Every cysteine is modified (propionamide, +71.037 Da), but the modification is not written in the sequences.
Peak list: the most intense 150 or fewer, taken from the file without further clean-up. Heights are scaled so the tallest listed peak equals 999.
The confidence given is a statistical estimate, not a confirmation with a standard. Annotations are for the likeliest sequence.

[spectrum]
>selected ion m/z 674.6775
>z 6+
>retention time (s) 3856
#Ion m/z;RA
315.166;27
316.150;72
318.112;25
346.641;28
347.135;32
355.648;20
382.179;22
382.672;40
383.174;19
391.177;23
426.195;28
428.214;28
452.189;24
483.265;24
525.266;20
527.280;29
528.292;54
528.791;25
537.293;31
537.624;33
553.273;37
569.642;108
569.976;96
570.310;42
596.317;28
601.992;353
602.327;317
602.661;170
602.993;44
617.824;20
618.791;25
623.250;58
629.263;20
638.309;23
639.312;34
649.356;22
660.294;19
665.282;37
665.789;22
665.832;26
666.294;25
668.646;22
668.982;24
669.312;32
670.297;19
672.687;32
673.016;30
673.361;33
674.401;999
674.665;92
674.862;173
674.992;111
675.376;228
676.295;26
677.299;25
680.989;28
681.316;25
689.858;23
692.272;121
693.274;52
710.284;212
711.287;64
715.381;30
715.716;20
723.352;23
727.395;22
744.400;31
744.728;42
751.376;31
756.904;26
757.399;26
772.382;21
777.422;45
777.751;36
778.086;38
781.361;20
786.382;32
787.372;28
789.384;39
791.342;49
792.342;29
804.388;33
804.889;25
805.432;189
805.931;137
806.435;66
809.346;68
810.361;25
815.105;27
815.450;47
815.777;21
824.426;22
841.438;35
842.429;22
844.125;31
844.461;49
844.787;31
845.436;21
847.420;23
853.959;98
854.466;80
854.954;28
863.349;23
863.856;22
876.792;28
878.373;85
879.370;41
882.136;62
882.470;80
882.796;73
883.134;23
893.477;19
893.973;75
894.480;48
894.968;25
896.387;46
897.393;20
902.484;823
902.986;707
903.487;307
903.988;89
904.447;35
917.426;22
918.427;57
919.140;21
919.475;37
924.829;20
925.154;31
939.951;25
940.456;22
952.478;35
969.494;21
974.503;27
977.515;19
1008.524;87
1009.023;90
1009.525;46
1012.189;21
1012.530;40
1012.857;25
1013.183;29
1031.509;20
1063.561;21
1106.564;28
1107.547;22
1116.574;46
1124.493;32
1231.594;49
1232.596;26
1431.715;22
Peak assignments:
483.265 → y4
528.292 → y9 2+
649.356 → y11 2+ +NK
756.904 → y13 2+ +SQ
805.432 → y14 2+ +P
537.293 → y14 3+
853.959 → y15 2+ +P
569.642 → y15 3+
902.484 → y16 2+ +P
601.992 → y16 3+
1008.524 → y18 2+ +PD
672.687 → y18 3+
715.381 → y19 3+ +K
744.400 → y20 3+ +S
777.422 → y21 3+ +V
815.105 → y22 3+ +L
844.125 → y23 3+ +S
882.136 → y24 3+ +N
924.829 → y25 3+ +Q
1012.189 → y27 3+ +DF
452.189 → b5
623.250 → b7 +GN
710.284 → b8 +S
355.648 → b8 2+
809.346 → b9 +V
896.387 → b10 +S
1124.493 → b12 +LD
845.436 → y15-NH3 2+
893.477 → y16-H2O 2+
893.973 → y16-NH3 2+
1063.561 → y19-H2O 2+
692.272 → b8-H2O
346.641 → b8-H2O 2+
347.135 → b8-NH3 2+
791.342 → b9-H2O
878.373 → b10-H2O
781.361 → a9
315.166 → int. NSL
316.150 → int. SLD
428.214 → int. SKPD
528.791 → y9 2+ M+1
537.624 → y14 3+ M+1
569.976 → y15 3+ M+1
570.310 → y15 3+ M+2
602.327 → y16 3+ M+1
602.661 → y16 3+ M+2
602.993 → y16 3+ M+3
673.016 → y18 3+ M+1
693.274 → b8-H2O M+1
711.287 → b8 M+1
715.716 → y19 3+ M+1
744.728 → y20 3+ M+1
777.751 → y21 3+ M+1
778.086 → y21 3+ M+2
792.342 → b9-H2O M+1
805.931 → y14 2+ M+1
806.435 → y14 2+ M+2
844.461 → y23 3+ M+1
854.466 → y15 2+ M+1
879.370 → b10-H2O M+1
882.470 → y24 3+ M+1
894.480 → y16-NH3 2+ M+1
897.393 → b10 M+1
902.986 → y16 2+ M+1
903.487 → y16 2+ M+2
903.988 → y16 2+ M+3
1009.023 → y18 2+ M+1
1009.525 → y18 2+ M+2
1012.530 → y27 3+ M+1
1012.857 → y27 3+ M+2
1013.183 → y27 3+ M+3
Putative IDs:
1. GAHGEGNSVSLDFQNSLVSKPDPPPSQNKPATFRPPNR, very high, 99%
Modified residues: none; Molecular formula: C175H272N54O57; Explained intensity: 62%; Source protein: Tight junction protein 1 (TJP1, Q07157); Protein positions: 1453-1490; Protein's organism: Homo sapiens; Precursor neutral mass: 4042.021 Da; Order taken from the database: G1-E5, G6-N7, P21-D22, S26-Q27, N28-K29, P30-R34, P35-R38

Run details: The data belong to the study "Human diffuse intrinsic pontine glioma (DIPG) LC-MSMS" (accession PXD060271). Sample from Homo sapiens. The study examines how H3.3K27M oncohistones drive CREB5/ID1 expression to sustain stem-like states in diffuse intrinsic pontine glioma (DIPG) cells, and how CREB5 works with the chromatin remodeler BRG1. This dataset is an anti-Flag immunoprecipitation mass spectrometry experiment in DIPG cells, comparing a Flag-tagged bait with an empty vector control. Digest: trypsin. For these measurements the instrument was Q Exactive HF and fragmentation was done by HCD.